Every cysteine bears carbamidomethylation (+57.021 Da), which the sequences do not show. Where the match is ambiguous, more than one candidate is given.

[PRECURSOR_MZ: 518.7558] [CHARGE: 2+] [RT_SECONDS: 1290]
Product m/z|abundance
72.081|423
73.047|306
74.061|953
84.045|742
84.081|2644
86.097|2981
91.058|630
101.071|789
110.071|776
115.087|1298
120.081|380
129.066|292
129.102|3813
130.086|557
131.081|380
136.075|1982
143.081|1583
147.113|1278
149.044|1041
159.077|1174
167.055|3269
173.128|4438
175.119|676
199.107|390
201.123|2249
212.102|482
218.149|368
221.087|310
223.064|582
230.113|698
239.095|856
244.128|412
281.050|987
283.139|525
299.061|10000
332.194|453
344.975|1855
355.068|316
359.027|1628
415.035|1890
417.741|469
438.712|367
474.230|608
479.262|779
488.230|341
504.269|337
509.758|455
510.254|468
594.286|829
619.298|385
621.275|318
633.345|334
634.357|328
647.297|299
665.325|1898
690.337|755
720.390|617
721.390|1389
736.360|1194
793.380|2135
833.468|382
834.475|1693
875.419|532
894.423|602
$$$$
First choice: AATGAADFNAK (99%)
Mods: none; Molecular formula: C44H69N13O16; Calculated mass: 1035.4985 Da; Mass error: -1.4 ppm; Explained intensity: 35%; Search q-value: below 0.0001; Protein match: Serine-threonine kinase receptor-associated protein (100118098, A0A7M7G1Q3); Organism: Nasonia vitripennis; Neutral mass: 1035.497 Da; Residues whose order the peaks leave open: none
Labelled peaks: immonium T = 74.061, immonium K-NH3 = 84.081, a2 = 115.087, immonium F = 120.081, y1-H2O = 129.102, y1-NH3 = 130.086, b2 = 143.081, y1 = 147.113, y2-NH3 = 201.123, internal-ATG-H2O = 212.102, y2 = 218.149, internal-ATG = 230.113, b3 = 244.128, b4-H2O = 283.139, y3 = 332.194, y9-H2O(2+) = 438.712, y10-H2O(2+) = 474.230, y4 = 479.262, y5 = 594.286, y6 = 665.325, y7 = 736.360, y8 = 793.380, y9 = 894.423

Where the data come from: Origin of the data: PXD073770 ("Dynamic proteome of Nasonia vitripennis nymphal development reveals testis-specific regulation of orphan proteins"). Species sampled: Nasonia vitripennis. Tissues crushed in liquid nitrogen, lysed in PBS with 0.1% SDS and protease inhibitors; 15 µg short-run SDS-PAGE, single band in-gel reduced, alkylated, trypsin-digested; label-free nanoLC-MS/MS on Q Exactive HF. The enzyme used for digestion was trypsin. The peptides were measured on Q Exactive HF.